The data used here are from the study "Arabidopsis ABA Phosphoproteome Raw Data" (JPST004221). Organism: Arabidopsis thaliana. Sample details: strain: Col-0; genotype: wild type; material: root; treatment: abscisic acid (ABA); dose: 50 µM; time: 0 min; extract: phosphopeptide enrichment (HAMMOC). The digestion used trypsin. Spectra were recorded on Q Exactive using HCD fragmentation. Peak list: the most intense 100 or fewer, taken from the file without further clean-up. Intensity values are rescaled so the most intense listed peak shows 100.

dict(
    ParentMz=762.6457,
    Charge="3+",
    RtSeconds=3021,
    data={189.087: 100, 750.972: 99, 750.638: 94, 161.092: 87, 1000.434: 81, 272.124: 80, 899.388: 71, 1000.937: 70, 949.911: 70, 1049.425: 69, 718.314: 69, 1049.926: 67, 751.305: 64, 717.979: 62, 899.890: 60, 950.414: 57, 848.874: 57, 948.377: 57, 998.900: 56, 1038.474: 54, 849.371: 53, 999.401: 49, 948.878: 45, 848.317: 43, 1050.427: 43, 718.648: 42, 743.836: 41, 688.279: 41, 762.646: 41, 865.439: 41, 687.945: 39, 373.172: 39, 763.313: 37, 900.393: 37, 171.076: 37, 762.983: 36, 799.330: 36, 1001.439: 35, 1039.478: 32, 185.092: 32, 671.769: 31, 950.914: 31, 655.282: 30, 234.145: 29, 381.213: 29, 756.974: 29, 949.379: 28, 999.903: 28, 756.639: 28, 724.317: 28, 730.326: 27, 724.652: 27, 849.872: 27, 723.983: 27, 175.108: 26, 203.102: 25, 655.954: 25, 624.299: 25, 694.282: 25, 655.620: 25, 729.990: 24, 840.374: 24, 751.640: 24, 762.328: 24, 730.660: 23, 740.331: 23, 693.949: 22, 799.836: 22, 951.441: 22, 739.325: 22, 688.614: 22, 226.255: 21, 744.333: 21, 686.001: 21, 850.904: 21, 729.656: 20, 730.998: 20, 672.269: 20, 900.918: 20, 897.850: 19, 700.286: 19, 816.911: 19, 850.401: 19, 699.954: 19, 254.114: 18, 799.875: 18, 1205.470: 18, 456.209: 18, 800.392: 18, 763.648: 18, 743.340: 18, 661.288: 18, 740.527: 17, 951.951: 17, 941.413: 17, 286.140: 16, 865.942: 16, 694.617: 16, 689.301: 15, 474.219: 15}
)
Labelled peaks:
161.092 a2
171.076 b2-H2O
175.108 int(TT-CO)
185.092 int(TT-H2O)
189.087 b2
203.102 int(TT)
234.145 y2
272.124 b3-H2O
373.172 b4-H2O
381.213 y3
474.219 b5-H2O
624.299 y5
671.769 y11(2+)
672.269 y11(2+) iso1
699.954 y18(3+)
700.286 y18(3+) iso1
739.325 y6
756.639 prec-H2O(3+)
756.974 prec-H2O(3+) iso1
762.646 prec(3+)
762.983 prec(3+) iso1
763.313 prec(3+) iso2
763.648 prec(3+) iso3
799.330 y14-H3PO4(2+)
799.836 y14-H3PO4(2+) iso1
840.374 y7
848.317 y14(2+)
897.850 y15(2+)
899.388 y16-H3PO4(2+)
899.890 y16-H3PO4(2+) iso1
900.393 y16-H3PO4(2+) iso2
941.413 y8
948.377 y16(2+)
948.878 y16(2+) iso1
949.379 y16(2+) iso2
949.911 y17-H3PO4(2+)
950.414 y17-H3PO4(2+) iso1
950.914 y17-H3PO4(2+) iso2
998.900 y17(2+)
999.401 y17(2+) iso1
999.903 y17(2+) iso2
1000.434 y18-H3PO4(2+)
1000.937 y18-H3PO4(2+) iso1
1001.439 y18-H3PO4(2+) iso2
1038.474 y9
1039.478 y9 iso1
1049.425 y18(2+)
1049.926 y18(2+) iso1
1050.427 y18(2+) iso2
1205.470 y10
Proposed sequence: STTTTVS[+79.9663]SVHS[+79.9663]PTTDQDFSK
Estimated probability: 0.90
Not ruled out: STTTTVSS[+79.9663]VHS[+79.9663]PTTDQDFSK (confidence 0.05)
The site of the modification is ambiguous.
Theoretical neutral mass: 2284.9138 Da
Error: +0.6 ppm
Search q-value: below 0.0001
Neutral mass: 2284.915 Da
Order not shown by the fragments: S1-T2, S7-V9, Q16-D17, S19-K20